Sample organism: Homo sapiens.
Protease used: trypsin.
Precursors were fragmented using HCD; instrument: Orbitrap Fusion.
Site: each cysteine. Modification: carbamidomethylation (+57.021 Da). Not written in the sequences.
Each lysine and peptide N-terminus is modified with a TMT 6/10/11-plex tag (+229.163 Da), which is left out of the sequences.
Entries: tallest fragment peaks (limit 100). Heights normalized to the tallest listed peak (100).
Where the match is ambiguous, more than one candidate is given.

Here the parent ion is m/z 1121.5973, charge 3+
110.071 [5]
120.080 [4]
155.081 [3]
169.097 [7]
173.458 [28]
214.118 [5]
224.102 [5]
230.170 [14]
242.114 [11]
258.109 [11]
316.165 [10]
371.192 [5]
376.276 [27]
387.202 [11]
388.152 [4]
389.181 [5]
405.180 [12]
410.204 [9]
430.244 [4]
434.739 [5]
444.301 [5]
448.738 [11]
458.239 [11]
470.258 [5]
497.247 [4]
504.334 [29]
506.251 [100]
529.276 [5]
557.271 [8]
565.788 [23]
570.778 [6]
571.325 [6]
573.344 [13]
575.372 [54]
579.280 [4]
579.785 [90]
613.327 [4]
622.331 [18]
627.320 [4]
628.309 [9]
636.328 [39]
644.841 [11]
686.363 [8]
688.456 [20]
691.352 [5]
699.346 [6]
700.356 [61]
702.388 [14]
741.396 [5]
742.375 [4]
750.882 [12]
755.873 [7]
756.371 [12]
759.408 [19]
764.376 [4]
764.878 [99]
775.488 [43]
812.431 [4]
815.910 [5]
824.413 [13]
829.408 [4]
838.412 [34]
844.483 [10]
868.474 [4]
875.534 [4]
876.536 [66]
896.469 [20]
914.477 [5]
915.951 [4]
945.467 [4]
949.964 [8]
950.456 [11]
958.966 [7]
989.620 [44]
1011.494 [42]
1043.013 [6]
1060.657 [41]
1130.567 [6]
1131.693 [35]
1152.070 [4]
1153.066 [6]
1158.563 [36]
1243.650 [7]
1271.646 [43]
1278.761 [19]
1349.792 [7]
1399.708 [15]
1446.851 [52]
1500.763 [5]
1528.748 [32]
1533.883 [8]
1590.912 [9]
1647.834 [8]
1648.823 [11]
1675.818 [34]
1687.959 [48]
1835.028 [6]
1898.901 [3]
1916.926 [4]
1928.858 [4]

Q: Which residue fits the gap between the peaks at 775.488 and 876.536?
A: The residue matching the gap of 101.048 is threonine (T), residue mass 101.048.

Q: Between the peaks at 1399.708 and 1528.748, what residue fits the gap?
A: The spacing comes out at 129.040. That corresponds to glutamate (E), residue mass 129.043.

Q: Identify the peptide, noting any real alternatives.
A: TLEEGHDFIQEFPGSPAFAALTSIAQK, confident

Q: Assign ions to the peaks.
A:
110.071  imm H
120.080  imm F
155.081  internal-PG
169.097  internal-PA
224.102  internal-PGS-H2O
230.170  whole tag
242.114  internal-PGS
258.109  internal-QE
316.165  internal-PAF
371.192  internal-IQE
376.276  y1
387.202  internal-PAFA
389.181  internal-FPGS
405.180  internal-QEF
410.204  internal-PGSPA
444.301  b2
448.738  b6 2+
458.239  internal-PAFAA
497.247  b7-H2O 2+
504.334  y2
506.251  b7 2+
557.271  internal-PGSPAF
570.778  b8-H2O 2+
571.325  internal-PAFAAL
573.344  b3
575.372  y3
579.785  b8 2+
627.320  b9-H2O 2+
636.328  b9 2+
688.456  y4
691.352  b10-H2O 2+
700.356  b10 2+
702.388  b4
741.396  b5-H2O
755.873  b11-H2O 2+
756.371  b11-NH3 2+
759.408  b5
764.878  b11 2+
775.488  y5
829.408  b12-H2O 2+
838.412  b12 2+
844.483  y15 2+
868.474  a6
876.536  y6
896.469  b6
949.964  b15-H2O 2+
950.456  b15-NH3 2+
958.966  b15 2+
989.620  y7
1011.494  b7
1043.013  b17 2+
1060.657  y8
1130.567  a8
1131.693  y9
1152.070  b19 2+
1158.563  b8
1243.650  a9
1271.646  b9
1278.761  y10
1349.792  y11
1399.708  b10
1446.851  y12
1500.763  a11
1528.748  b11
1533.883  y13
1590.912  y14
1675.818  b12
1687.959  y15
1835.028  y16
1898.901  b15-H2O
1916.926  b15

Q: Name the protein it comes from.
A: Cytosolic Fe-S cluster assembly factor NUBP2 (NUBP2, Q9Y5Y2), residues 235 to 261.